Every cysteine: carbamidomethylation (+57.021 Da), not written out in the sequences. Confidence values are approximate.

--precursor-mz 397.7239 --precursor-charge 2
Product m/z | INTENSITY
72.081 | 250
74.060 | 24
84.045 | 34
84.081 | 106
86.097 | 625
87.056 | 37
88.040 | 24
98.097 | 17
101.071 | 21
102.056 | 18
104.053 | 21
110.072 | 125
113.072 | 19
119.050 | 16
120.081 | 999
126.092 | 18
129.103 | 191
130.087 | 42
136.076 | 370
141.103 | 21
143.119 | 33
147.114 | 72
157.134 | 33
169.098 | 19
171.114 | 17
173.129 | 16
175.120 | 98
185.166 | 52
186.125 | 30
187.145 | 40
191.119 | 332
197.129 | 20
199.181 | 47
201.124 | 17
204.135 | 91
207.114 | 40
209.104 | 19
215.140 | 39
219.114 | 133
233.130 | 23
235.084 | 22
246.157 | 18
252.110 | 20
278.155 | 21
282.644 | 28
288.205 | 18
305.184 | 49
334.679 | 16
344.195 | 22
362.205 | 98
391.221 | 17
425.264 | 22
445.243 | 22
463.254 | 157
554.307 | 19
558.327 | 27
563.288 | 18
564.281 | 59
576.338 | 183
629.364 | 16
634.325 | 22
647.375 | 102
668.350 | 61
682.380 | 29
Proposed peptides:
* FALTGTGK (prob. 0.99)
Modifications: none; Calculated mass: 793.4334 Da; Bonds covered: 7 of 7; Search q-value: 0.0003
What each peak is: Imm-T = 74.060, Imm-K-NH3 = 84.081, Imm-L/I = 86.097, Imm-F = 120.081, y1-H2O+ = 129.103, y1-NH3+ = 130.087, y1+ = 147.114, y2-H2O+ = 186.125, int(LT-CO) = 187.145, a2+ = 191.119, int(LT-H2O) = 197.129, y2+ = 204.135, int(LT) = 215.140, b2+ = 219.114, y3+ = 305.184, y4-H2O+ = 344.195, y4+ = 362.205, y5-H2O+ = 445.243, y5+ = 463.254, y6-H2O+ = 558.327, y6+ = 576.338, y7-H2O+ = 629.364, y7+ = 647.375

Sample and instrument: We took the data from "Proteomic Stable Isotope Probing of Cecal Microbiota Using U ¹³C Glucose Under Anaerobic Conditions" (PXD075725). Proteins extracted from anaerobic cultures, FASP trypsin digestion (30 kDa filters), desalted; 1 µg peptides on XSelect CSH C18 nanoLC, 90 min gradient, Orbitrap Fusion DDA, HCD MS2 at 30,000 resolution, 5 m/z isolation window. Sample conditions: organism: mouse cecal microbiota; treatment: 100% U-13C glucose labelling; medium: deoxygenated M9 medium with 0.3 g/L sodium thioglycolate; setting: anaerobic incubation. Protein digestion was performed with trypsin. Precursors were fragmented using HCD; instrument: Orbitrap Fusion Lumos.